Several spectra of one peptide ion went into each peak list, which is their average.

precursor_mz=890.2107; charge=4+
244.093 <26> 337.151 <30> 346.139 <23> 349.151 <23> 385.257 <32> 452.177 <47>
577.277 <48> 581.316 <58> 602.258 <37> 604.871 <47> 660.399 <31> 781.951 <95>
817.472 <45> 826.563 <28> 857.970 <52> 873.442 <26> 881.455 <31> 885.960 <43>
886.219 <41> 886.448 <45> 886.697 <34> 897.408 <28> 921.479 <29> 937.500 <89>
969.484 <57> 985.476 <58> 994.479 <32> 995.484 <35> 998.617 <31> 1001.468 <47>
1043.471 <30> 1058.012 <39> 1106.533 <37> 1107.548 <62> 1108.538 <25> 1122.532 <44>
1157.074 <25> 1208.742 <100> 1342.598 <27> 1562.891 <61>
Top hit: QAYGQALAMYHGQTYQIAPEQPLGDKTIVPIR - 0.60; else anything else - 0.40
Assigned peaks: 346.139: b3-NH3, 349.151: int(YGQ), 385.257: y3, 602.258: b6-NH3, 604.871: y11++, 660.399: y12-NH3++, 781.951: y14++, 817.472: y15++, 826.563: y7, 885.960: precursor-NH3++++, 886.219: precursor-NH3++++ iso1, 897.408: b16-H2O++, 998.617: y9, 1208.742: y11, 1562.891: y14

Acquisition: organism=Escherichia coli. The experiment used HCD for fragmentation.